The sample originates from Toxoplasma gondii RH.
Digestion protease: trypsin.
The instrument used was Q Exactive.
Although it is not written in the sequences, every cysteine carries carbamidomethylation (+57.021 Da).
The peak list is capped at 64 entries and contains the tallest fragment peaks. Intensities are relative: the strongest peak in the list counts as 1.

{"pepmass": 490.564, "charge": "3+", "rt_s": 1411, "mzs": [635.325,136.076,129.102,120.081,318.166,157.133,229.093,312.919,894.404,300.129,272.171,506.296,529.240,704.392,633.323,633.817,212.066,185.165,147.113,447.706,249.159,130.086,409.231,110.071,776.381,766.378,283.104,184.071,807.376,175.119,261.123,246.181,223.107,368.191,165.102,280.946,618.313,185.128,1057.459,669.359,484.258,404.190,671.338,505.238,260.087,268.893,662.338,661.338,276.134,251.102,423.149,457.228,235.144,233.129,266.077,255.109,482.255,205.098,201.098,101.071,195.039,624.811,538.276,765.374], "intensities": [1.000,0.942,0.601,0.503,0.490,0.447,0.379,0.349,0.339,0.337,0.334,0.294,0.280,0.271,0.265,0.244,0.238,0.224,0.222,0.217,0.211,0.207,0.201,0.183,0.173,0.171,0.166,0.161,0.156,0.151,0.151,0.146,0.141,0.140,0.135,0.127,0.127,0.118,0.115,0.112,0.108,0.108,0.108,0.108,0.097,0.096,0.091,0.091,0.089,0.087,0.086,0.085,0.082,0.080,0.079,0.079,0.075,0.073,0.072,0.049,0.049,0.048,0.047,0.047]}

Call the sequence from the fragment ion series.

The precursor's neutral mass is 1468.670 Da, given m/z 490.564 and charge 3+.

y series, read from the C-terminus, starting from water plus a proton (19.018):
y1 175.119: +156.101 = R
y2 272.171: +97.052 = P
y3 409.231: +137.060 = H
y4 538.276: +129.045 = E
y5 635.325: +97.049 = P
y7 807.376: +172.051 = maybe D + G; order not shown
y8 894.404: +87.028 = S
y9 1057.459: +163.055 = Y
Remaining mass between the last y ion and MH+: 412.22 = an unassigned stretch

Take a proton (1.007) as the start and read the b series from the N-terminus:
b2 229.093: +228.086 = maybe M + P, or N + N; order not shown
b3 300.129: +71.036 = A

Across the two ladders, b 300.129 to the complement of y 1057.459: 113.10 = L/I

These steps get as far as <228.086>ALYS<172.051>PEHPR, leaving the gaps open. L is written for L/I.

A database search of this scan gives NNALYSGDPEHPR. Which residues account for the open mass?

228.086 Da is NN, whose residues add up to 228.086.
172.051 Da is GD, whose residues add up to 172.048.
The peptide's calculated mass is 1468.670 Da.

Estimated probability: 0.99
Identified fragments: 175.119 = y1; 272.171 = y2; 409.231 = y3; 538.276 = y4; 635.325 = y5; 318.166 = y5^2; 807.376 = y7; 404.190 = y7^2; 894.404 = y8; 447.706 = y8^2; 1057.459 = y9; 529.240 = y9^2; 229.093 = b2; 300.129 = b3; 212.066 = b2-17; 283.104 = b3-17; 201.098 = a2; 157.133 = AL-28 internal; 185.128 = AL internal; 223.107 = YS-28 internal; 251.102 = YS internal; 260.087 = SGD internal; 423.149 = YSGD internal; 110.071 = imm(H); 136.076 = imm(Y)